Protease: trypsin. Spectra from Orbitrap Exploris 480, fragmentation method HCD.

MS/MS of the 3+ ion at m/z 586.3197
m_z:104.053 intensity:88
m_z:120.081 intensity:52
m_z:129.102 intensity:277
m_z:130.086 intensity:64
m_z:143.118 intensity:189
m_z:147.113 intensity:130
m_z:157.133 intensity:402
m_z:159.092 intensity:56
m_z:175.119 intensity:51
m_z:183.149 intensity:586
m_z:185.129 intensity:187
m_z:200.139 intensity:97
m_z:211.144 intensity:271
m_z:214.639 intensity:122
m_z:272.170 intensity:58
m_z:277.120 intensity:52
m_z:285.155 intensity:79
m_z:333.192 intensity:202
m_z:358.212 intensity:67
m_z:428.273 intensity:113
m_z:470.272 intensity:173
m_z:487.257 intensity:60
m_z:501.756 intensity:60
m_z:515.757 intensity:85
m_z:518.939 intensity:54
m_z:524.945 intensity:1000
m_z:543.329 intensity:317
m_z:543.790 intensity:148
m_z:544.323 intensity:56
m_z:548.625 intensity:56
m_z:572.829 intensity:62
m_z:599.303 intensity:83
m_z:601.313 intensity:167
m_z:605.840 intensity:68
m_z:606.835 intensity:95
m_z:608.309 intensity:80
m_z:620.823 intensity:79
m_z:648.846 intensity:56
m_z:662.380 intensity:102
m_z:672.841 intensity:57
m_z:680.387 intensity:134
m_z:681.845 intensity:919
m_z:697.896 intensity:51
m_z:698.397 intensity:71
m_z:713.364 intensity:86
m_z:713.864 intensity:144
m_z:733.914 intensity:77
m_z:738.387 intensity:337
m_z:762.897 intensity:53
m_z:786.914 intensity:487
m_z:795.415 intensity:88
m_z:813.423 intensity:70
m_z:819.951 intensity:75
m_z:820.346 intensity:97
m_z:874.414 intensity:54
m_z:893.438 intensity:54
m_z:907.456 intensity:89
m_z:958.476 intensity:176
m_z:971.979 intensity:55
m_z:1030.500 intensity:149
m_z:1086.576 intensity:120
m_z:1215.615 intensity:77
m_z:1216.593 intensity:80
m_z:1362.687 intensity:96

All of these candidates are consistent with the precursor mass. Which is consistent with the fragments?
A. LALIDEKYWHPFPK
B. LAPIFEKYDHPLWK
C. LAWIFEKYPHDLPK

It is B, LAPIFEKYDHPLWK. For the b and y ions, the match counts are 3 for A, 16 for B and 3 for C.

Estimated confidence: 99%
Fragment assignments:
- immonium F, 120.081
- y1-18, 129.102
- y1-17, 130.086
- y1, 147.113
- a2, 157.133
- immonium W, 159.092
- PI-28 internal, 183.149
- b2, 185.129
- PI internal, 211.144
- y4^2, 272.170
- FE internal, 277.120
- y2, 333.192
- PIF internal, 358.212
- PIFE internal, 487.257
- y12^3, 524.945
- y4, 543.329
- y8^2, 543.790
- y13^3, 548.625
- b10-17^2, 599.303
- y9^2, 608.309
- y10-18^2, 672.841
- y5, 680.387
- y10^2, 681.845
- y11^2, 738.387
- y12^2, 786.914
- y6, 795.415
- y13-18^2, 813.423
- y7, 958.476
- y8, 1086.576
- y9, 1215.615
- y10, 1362.687